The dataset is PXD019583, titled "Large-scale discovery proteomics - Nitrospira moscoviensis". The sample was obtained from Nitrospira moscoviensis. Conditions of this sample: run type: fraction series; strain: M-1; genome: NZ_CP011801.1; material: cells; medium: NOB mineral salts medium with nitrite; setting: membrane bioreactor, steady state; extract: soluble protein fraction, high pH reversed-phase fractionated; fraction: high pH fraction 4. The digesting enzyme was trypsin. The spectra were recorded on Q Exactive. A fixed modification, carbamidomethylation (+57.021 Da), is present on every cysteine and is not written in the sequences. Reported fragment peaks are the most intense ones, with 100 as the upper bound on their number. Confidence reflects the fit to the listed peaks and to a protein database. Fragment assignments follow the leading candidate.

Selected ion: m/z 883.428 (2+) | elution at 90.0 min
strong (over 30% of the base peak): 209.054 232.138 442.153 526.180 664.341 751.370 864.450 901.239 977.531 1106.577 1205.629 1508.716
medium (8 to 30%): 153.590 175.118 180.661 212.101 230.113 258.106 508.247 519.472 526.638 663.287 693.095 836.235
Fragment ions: y1+ (175.118) | y2+ (232.138) | y4+ (508.247) | y6+ (664.341) | y7+ (751.370) | y8+ (864.450) | y9+ (977.531) | y10+ (1106.577) | y11+ (1205.629) | b2+ (258.106) | b4-H2O+ (442.153) | a2+ (230.113)
First choice: QESDTVEILSGVFEGR
Est. probability: 99%
Modified residues: none
Calculated monoisotopic mass: 1764.8530 Da
Intensity explained: 64%
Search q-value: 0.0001
From protein: Chorismate synthase (aroC, A0A0K2GA01)